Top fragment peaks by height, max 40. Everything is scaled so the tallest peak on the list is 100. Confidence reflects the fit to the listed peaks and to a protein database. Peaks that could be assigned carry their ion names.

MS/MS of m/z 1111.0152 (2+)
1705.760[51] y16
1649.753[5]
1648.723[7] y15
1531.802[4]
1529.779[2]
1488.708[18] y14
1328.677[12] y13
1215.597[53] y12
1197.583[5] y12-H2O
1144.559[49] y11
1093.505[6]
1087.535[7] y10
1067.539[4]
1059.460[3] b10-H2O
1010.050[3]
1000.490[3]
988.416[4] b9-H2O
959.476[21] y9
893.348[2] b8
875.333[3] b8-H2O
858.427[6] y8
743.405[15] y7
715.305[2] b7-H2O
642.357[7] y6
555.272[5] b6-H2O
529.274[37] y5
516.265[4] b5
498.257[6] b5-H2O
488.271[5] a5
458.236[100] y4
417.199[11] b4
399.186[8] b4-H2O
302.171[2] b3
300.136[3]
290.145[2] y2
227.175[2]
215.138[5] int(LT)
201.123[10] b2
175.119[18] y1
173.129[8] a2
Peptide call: SLTDVGC[Carbamidomethyl]C[Carbamidomethyl]IAGQTDTLAPADR - 99%
Modifications: carbamidomethylation on C7 and carbamidomethylation on C8
Error: +0.3 ppm
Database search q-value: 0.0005
Protein match: Thymidine phosphorylase (NEMVEDRAFT_v1g241446, A7RXX2)
Observed mass: 2220.016 Da
Stretches of unproven order: S1-L2, P18-A19

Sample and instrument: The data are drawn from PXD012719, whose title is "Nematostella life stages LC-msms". Biological source: Nematostella vectensis. Peptides were produced with trypsin as the protease. Instrument used: Q Exactive. Fragment peaks have been charge-reduced to 1+ wherever their charge could be determined.